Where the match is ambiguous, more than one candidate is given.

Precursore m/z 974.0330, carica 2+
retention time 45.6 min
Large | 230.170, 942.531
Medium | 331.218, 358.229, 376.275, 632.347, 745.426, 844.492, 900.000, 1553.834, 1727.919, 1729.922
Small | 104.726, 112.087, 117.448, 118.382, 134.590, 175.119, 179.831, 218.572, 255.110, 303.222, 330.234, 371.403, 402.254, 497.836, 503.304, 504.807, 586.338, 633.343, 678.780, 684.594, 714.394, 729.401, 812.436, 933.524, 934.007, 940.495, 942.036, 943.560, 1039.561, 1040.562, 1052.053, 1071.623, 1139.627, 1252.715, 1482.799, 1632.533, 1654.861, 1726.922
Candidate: (+229.16)-TATEIVVQM(+15.99)AAANGIGR [0.99]
Modifications: a TMT 6/10/11-plex tag on the N-terminus and oxidation on M9
Formula: C79[13C]4H144N23[15N]O27S
Precursor mass error: +2.9 ppm
Intensity explained: 38%
Cleavages seen: 10 of 16
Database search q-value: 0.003
Measured neutral mass: 1946.051 Da
Residues the ladder does not order: A10-G16
Fragment annotation:
| m/z | ion |
|---|---|
| 112.087 | immonium R-NH3 |
| 175.119 | y1+ |
| 230.170 | cleaved tag |
| 303.222 | a1+ |
| 331.218 | b1+ |
| 402.254 | b2+ |
| 503.304 | b3+ |
| 632.347 | b4+ |
| 729.401 | y8+ |
| 745.426 | b5+ |
| 812.436 | y9-CH4SO+ |
| 844.492 | b6+ |
| 940.495 | y10-CH4SO+ |
| 942.036 | parent-CH4SO++ |
| 943.560 | b7+ |
| 1039.561 | y11-CH4SO+ |
| 1040.562 | y11-CH4SO+ M+1 |
| 1071.623 | b8+ |

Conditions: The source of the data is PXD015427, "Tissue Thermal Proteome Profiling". This one is from Rattus norvegicus. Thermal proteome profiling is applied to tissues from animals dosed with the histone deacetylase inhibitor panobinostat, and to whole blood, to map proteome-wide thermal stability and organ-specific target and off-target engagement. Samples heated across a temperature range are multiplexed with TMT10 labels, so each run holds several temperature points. The peptides come from proteins digested with trypsin. Tandem mass spectra were obtained on Q Exactive by means of HCD fragmentation.